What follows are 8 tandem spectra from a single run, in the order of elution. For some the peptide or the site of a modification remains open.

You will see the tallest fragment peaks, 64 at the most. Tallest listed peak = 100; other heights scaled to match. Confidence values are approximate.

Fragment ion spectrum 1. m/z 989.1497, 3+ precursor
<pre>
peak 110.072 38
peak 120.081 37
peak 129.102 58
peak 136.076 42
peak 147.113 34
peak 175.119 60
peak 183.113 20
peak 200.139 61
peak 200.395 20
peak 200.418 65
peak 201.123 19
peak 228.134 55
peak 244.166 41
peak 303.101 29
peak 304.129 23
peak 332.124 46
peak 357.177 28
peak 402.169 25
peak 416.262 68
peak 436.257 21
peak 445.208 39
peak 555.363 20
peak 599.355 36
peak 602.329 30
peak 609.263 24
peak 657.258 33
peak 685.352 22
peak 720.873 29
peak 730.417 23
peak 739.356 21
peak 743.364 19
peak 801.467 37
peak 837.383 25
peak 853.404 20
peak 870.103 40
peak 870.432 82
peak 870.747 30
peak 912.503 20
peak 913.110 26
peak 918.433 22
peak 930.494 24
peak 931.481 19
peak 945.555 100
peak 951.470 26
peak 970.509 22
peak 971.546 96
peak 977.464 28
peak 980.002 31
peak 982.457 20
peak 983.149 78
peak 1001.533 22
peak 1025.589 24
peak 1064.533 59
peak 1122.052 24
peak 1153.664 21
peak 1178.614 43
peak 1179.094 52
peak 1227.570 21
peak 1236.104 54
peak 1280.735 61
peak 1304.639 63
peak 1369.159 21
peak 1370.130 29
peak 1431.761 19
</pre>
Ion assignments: 983.149 -> precursor-17^3, 416.262 -> y3, 1304.639 -> y22^2, 200.139 -> a2, 175.119 -> y1, 1064.533 -> y18^2, 228.134 -> b2, 1236.104 -> y21^2, 1178.614 -> y20^2, 110.072 -> imm. H, 801.467 -> y7, 602.329 -> y5, 357.177 -> b3, 913.110 -> y23^3, 837.383 -> b7, 609.263 -> b5, 930.494 -> y8, 1122.052 -> y19^2, 730.417 -> y6, 1001.533 -> y9, 1227.570 -> y21-17^2, 1369.159 -> y23^2, 739.356 -> b12^2, 853.404 -> b14^2, 912.503 -> y8-18, 982.457 -> b16^2
What it could be:
#1 NLEHDLDNIREQVEEEAEAKADIQR with an M+1 precursor, confident, 99%
Explained intensity: 41%
Backbone bonds with an ion: 15 of 24
Protein: Myosin heavy chain, muscle (GEV33_005107, A0A8J6HQ90)

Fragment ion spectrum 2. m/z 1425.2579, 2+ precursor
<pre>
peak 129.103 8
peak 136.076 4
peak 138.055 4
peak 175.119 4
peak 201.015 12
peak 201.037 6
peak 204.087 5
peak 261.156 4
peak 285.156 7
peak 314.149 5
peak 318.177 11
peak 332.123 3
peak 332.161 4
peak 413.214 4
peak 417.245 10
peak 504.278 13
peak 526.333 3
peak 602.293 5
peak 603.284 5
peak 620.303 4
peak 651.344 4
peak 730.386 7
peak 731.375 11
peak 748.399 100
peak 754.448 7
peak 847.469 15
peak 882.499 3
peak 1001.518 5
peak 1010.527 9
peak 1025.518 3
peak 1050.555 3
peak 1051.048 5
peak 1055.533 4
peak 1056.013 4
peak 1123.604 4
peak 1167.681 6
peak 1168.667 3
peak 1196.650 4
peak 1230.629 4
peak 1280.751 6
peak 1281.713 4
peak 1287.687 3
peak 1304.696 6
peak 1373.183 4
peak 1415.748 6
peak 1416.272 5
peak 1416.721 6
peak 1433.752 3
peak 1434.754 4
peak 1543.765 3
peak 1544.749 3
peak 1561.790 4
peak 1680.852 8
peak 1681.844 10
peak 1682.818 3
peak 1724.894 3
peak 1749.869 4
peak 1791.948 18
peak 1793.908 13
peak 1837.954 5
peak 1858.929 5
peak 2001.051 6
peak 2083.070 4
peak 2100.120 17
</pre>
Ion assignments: 748.399 -> y7, 2100.120 -> b18, 847.469 -> y8, 1793.908 -> y15, 504.278 -> y5, 318.177 -> y3, 731.375 -> y7-17, 417.245 -> y4, 1681.844 -> y14+i, 1010.527 -> y9, 129.103 -> y1-18, 1680.852 -> y14, 754.448 -> b7, 285.156 -> internal NGI, 730.386 -> y7-18, 2001.051 -> b17, 1167.681 -> b11, 1416.721 -> b13-17, 1415.748 -> precursor-17^2, 1051.048 -> b18^2+i, 314.149 -> internal PFS-18, 1837.954 -> b16, 602.293 -> internal PFSVGN, 261.156 -> y2, 651.344 -> y6, 1123.604 -> y10, 136.076 -> imm. Y, 332.161 -> internal PFS, 1434.754 -> b13+i, 2083.070 -> b18-17, 1050.555 -> b18^2, 1287.687 -> b12-17, 1543.765 -> y13, 1433.752 -> b13, 526.333 -> b5, 882.499 -> b8, 1724.894 -> b15
What it could be:
#1 IKNGILDQATIHEQYLYVPFSVGNK with an M+2 precursor, confident, 99%
Explained intensity: 71%
Backbone bonds with an ion: 16 of 24
Protein: Apolipophorin (GEV33_014302, A0A8J6LD42)

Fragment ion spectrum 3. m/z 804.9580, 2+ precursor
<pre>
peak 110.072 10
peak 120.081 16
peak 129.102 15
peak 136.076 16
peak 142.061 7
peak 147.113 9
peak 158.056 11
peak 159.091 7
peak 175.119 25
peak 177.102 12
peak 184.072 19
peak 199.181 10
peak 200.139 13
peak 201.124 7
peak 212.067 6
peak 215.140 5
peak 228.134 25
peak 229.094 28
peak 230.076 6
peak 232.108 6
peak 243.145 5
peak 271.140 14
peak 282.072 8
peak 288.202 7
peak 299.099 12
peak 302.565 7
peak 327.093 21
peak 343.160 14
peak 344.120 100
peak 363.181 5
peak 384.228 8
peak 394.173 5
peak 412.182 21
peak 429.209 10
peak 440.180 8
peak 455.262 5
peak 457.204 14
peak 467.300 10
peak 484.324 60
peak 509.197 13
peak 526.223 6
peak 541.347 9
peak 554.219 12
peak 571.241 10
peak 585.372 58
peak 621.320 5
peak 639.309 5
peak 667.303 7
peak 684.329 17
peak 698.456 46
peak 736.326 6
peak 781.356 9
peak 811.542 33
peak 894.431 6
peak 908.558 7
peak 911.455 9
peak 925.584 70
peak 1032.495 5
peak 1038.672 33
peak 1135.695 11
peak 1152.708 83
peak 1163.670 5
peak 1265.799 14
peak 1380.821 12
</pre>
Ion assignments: nothing assigned
What it could be: no peptide assigned

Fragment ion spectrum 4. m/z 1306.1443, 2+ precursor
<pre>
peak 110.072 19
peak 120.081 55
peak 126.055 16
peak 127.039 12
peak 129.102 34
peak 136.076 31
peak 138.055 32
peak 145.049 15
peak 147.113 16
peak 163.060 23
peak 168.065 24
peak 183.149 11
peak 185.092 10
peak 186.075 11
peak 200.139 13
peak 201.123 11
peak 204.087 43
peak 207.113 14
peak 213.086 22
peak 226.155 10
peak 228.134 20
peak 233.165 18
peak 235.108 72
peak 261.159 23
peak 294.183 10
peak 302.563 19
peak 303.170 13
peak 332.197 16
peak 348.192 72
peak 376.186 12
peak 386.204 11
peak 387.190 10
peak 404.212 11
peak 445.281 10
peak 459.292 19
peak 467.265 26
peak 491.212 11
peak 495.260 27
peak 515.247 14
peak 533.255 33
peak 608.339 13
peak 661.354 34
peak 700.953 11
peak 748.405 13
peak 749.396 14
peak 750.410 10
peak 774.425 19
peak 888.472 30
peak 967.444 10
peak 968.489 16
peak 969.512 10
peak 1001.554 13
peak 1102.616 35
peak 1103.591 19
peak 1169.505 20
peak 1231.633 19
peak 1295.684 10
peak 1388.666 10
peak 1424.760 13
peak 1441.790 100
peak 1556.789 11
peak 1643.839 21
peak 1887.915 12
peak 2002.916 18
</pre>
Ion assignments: 1441.790 -> y12, 348.192 -> b3, 235.108 -> b2, 120.081 -> imm. F, 1102.616 -> y9, 129.102 -> y1-18, 661.354 -> y5, 533.255 -> y4, 136.076 -> imm. Y, 888.472 -> y7, 495.260 -> b4, 467.265 -> a4, 261.159 -> internal LF, 213.086 -> internal DP, 1643.839 -> y14, 228.134 -> internal LN, 1169.505 -> b10, 774.425 -> y6, 1231.633 -> y10, 2002.916 -> y17, 233.165 -> internal LF-28, 332.197 -> internal ALF, 147.113 -> y1, 207.113 -> a2, 515.247 -> y4-18, 1001.554 -> y8, 1424.760 -> y12-17, 608.339 -> b5, 200.139 -> internal LN-28, 1887.915 -> y16, 376.186 -> internal FLD, 491.212 -> internal FLDD, 404.212 -> y3, 386.204 -> y3-18, 1556.789 -> y13, 387.190 -> y3-17, 967.444 -> b8, 185.092 -> internal DP-28, 445.281 -> internal ALFL
What it could be:
#1 YALFLDDESDPLETLNLKEQEK with an M+1 precursor, confident, 99%
Explained intensity: 70%
Backbone bonds with an ion: 17 of 21
Protein: Hyaluronan/mRNA-binding protein domain-containing protein (GEV33_000402, A0A8J6LKI1)

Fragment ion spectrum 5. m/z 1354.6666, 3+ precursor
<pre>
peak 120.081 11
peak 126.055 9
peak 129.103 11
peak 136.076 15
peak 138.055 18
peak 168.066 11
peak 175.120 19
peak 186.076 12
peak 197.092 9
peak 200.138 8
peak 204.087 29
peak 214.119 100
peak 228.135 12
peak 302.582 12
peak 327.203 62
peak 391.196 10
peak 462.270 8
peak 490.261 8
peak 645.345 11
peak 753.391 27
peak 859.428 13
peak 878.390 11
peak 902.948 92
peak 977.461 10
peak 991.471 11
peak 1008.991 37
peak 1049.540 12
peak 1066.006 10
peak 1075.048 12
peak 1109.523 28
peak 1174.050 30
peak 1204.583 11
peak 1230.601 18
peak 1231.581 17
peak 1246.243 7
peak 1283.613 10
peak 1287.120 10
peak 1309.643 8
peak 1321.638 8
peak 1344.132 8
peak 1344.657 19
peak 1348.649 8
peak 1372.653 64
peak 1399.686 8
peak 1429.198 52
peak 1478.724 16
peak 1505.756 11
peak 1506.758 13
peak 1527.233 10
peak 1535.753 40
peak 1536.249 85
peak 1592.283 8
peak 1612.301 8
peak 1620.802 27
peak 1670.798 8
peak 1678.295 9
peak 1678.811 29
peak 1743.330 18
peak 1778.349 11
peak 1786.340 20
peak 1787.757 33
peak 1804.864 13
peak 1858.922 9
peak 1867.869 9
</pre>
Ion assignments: 214.119 -> b2, 902.948 -> y15^2, 1536.249 -> y27^2+i, 1372.653 -> y24^2, 327.203 -> b3, 1429.198 -> y25^2, 1535.753 -> y27^2, 1008.991 -> y17^2, 1174.050 -> y20^2, 1678.811 -> y30^2+i, 1109.523 -> y19^2, 753.391 -> y12^2, 1620.802 -> y13, 1786.340 -> y32^2, 175.120 -> y1, 1230.601 -> y21^2, 1478.724 -> y26^2, 136.076 -> imm. Y, 1804.864 -> y15, 1506.758 -> y12+i, 859.428 -> y14^2, 1049.540 -> y9, 228.135 -> internal NL, 1204.583 -> b11, 1505.756 -> y12, 878.390 -> b8, 991.471 -> b9, 645.345 -> y5, 391.196 -> internal NLY, 1287.120 -> y22^2, 1527.233 -> y27-17^2, 1066.006 -> y18^2, 197.092 -> b2-17, 1858.922 -> y33-18^2, 1867.869 -> y33^2, 1678.295 -> y30^2, 1592.283 -> y28^2, 1348.649 -> precursor-17^3, 200.138 -> internal NL-28, 1612.301 -> y29-17^2, 490.261 -> b4, 1344.132 -> y23^2, 462.270 -> a4
What it could be:
#1 VNLYSEDGINVLGNLIESNPDSPDRHYYGALHVYAR with an M+1 precursor, confident, 99%
Explained intensity: 78%
Backbone bonds with an ion: 23 of 35
Protein: Uncharacterized protein (GEV33_014425, A0A8J6H507)

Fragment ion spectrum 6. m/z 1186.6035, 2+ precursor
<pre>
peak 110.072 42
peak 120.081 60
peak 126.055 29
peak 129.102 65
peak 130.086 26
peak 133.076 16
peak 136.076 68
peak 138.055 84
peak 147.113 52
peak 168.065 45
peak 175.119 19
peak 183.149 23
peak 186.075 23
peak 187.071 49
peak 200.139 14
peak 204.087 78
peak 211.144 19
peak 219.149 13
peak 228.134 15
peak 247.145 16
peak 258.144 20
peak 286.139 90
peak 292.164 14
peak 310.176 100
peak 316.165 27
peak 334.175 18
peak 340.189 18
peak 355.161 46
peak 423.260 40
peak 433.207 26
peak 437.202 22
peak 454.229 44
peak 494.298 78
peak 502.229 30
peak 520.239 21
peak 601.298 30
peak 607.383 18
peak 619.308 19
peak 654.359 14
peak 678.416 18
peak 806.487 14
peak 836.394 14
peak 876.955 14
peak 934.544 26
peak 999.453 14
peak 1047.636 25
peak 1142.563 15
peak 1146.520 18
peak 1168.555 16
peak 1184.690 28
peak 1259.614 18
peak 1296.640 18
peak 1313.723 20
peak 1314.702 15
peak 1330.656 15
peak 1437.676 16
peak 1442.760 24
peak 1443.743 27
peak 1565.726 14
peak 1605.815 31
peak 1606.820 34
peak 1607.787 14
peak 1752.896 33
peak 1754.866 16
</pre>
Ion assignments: 310.176 -> y2, 286.139 -> b3, 494.298 -> y4, 136.076 -> imm. Y, 129.102 -> y1-18, 120.081 -> imm. F, 147.113 -> y1, 187.071 -> b2, 110.072 -> imm. H, 423.260 -> y3, 1606.820 -> y13+i, 1752.896 -> y14, 1605.815 -> y13, 502.229 -> b5-18, 601.298 -> b6-18, 1184.690 -> y10, 316.165 -> internal VFS-18, 130.086 -> y1-17, 934.544 -> y8, 433.207 -> b4, 1047.636 -> y9, 1442.760 -> y12, 520.239 -> b5, 1313.723 -> y11, 258.144 -> a3, 619.308 -> b6, 607.383 -> y5, 334.175 -> internal VFS, 678.416 -> y6, 1437.676 -> b12, 247.145 -> internal VF, 1565.726 -> b13, 806.487 -> y7, 876.955 -> y14^2, 292.164 -> y2-18, 219.149 -> internal VF-28
What it could be:
#1 GEVFSVFYEEHLQQAIALYK with an M+1 precursor, confident, 99%
Explained intensity: 63%
Backbone bonds with an ion: 18 of 19
Protein: Uncharacterized protein (GEV33_014425, A0A8J6H507)

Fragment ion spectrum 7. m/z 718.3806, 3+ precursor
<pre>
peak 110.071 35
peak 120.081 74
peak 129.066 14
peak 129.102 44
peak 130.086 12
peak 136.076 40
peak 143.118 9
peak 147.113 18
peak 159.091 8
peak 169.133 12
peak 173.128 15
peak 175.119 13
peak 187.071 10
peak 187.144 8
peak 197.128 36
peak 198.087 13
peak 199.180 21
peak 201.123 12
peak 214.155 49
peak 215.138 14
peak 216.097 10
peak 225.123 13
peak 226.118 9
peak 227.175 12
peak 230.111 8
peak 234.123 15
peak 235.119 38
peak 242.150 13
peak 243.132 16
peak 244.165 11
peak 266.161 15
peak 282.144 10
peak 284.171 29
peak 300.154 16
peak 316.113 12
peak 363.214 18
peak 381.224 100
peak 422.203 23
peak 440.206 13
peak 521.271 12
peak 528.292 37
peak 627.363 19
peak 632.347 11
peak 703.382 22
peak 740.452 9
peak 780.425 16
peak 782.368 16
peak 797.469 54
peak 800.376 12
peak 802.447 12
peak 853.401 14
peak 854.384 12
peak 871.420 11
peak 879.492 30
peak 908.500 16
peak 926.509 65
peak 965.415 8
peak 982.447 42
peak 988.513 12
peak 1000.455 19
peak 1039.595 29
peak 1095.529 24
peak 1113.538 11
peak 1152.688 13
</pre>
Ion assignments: 381.224 -> y3, 120.081 -> imm. F, 926.509 -> y8, 797.469 -> y7, 214.155 -> a2, 129.102 -> y1-18, 982.447 -> b10-18, 235.119 -> internal PH, 528.292 -> y4, 110.071 -> imm. H, 284.171 -> y2, 1039.595 -> y9, 1095.529 -> b11-18, 199.180 -> internal LI-28, 1000.455 -> b10, 627.363 -> y5, 147.113 -> y1, 363.214 -> y3-18, 782.368 -> b8-18, 908.500 -> y8-18, 243.132 -> internal EL, 300.154 -> internal IEG, 173.128 -> internal TV-28, 266.161 -> y2-18, 215.138 -> internal EL-28, 853.401 -> b9-18, 225.123 -> b2-17, 242.150 -> b2, 1152.688 -> y10, 198.087 -> internal GGT-18, 316.113 -> internal EDA, 201.123 -> internal TV, 800.376 -> b8, 854.384 -> b9-17, 227.175 -> internal LI, 130.086 -> y1-17, 871.420 -> b9, 1113.538 -> b11, 282.144 -> b3-17, 216.097 -> internal GGT, 187.071 -> internal DA, 740.452 -> y6
What it could be:
#1 QIGGTVEDAELIEGLVFPHK with an M+1 precursor, confident, 99%
Explained intensity: 75%
Backbone bonds with an ion: 13 of 19

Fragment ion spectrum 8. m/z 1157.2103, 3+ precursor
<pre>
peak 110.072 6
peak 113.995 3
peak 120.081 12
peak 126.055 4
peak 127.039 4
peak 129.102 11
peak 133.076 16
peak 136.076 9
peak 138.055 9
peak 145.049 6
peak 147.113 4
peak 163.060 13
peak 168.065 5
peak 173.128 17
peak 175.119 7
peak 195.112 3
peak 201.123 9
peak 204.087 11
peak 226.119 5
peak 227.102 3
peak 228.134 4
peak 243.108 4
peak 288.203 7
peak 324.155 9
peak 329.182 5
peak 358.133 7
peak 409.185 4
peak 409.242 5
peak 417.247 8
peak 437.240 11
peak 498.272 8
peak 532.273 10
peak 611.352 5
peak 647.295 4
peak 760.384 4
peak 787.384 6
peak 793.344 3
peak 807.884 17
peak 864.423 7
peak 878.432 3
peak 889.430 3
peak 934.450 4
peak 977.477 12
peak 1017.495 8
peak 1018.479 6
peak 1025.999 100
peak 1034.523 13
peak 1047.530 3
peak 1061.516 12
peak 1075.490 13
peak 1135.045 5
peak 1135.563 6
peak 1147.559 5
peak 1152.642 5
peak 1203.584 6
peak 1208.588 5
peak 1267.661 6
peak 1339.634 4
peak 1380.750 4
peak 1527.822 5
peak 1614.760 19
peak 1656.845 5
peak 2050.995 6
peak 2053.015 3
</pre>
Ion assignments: 1025.999 -> y18^2, 1614.760 -> y14, 807.884 -> y14^2, 173.128 -> a2, 1075.490 -> y9, 977.477 -> y17^2, 1061.516 -> y19^2, 120.081 -> imm. F, 437.240 -> internal PPEL, 532.273 -> y4, 201.123 -> b2, 324.155 -> y5^2, 1017.495 -> y18-17^2, 417.247 -> y3, 288.203 -> y2, 864.423 -> y15^2, 175.119 -> y1, 358.133 -> internal QND, 2050.995 -> y18, 1203.584 -> y10, 1018.479 -> y8, 329.182 -> b3, 1208.588 -> y21^2, 1135.045 -> y20^2, 228.134 -> internal VQ, 243.108 -> internal QN, 647.295 -> y5, 1339.634 -> y23^2, 760.384 -> y6, 227.102 -> internal PE, 889.430 -> y7, 195.112 -> internal PP
What it could be:
#1 TVQNDSFFN(+0.98)FFAPPELPENAKGEEIDDELR, likely, 70%
#2 TVQN(+0.98)DSFFNFFAPPELPENAKGEEIDDELR, unlikely, 15%
#3 TVQNDSFFNFFAPPELPENAKGEEIDDELR with an M+1 precursor, unlikely, 5%
The extra dalton could be deamidation or an isotope peak.
Protein: Nucleosome assembly protein NAP-1 (GEV33_010824, A0A8J6HDA7)

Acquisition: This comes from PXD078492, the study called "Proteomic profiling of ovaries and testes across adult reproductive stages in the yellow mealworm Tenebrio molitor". Material from Tenebrio molitor was analysed. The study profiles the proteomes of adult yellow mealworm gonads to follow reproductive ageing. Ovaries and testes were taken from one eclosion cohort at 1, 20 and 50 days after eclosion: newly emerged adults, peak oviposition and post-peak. Gonad proteins digested to peptides; EASY-nLC 1200 with C18 trap and 15 cm analytical column, 120-min gradient, Q Exactive HF, data-dependent acquisition. Recorded for this sample: material: ovary; time: 1 days post-eclosion. Peptides were generated by digestion with trypsin. MS instrument: Q Exactive HF | fragmentation: HCD.